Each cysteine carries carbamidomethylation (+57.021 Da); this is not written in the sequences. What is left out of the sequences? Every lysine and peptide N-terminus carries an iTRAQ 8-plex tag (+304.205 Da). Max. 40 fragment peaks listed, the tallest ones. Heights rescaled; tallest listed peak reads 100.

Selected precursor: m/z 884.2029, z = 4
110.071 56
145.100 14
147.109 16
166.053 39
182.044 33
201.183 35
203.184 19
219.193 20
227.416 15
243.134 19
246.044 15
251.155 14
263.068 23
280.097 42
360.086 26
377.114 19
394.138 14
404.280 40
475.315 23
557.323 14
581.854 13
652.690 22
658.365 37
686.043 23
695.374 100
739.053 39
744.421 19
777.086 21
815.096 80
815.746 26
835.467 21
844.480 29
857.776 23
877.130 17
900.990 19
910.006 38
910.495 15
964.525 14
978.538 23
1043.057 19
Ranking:
1. VAHAKEENLSMHQMLDQTLLELNNM[Oxidation] - confident
Formula: C136[13C]14H249N41[15N]2O48S3 | Calculated mass: 3532.7938 Da | Mass error: -3.2 ppm | Backbone bonds with an ion: 13 of 24 | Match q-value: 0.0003 | Protein's organism: Capra hircus | Precursor neutral mass: 3532.782 Da | Order not shown by the fragments: H3-N8, L9-S10, L15-D16, T18-L22
Annotated peaks: 166.053 = y1+ +M[Oxidation]; 280.097 = y2+ +N; 394.138 = y3+ +N; 404.280 = b1+ +V; 475.315 = b2+ +A; 744.421 = b8++; 844.480 = b10++ +LS; 910.006 = b11++ +M; 978.538 = b12++ +H; 652.690 = b12+++; 695.374 = b13+++ +Q; 739.053 = b14+++ +M; 815.096 = b16+++ +LD; 857.776 = b17+++ +Q; 263.068 = y2-NH3+; 377.114 = y3-NH3+; 835.467 = b10-H2O++; 900.990 = b11-H2O++; 243.134 = internal LE; 110.071 = immonium H

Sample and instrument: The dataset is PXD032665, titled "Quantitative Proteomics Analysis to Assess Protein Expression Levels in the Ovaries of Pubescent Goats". The biological material was derived from Capra hircus. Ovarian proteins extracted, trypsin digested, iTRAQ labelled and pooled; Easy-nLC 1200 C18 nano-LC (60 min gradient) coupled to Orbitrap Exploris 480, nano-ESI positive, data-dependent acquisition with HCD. Sample conditions: strain: Anhui white goat; material: ovary; itraq mix: prepubertal and pubertal ovaries. The protease here was trypsin.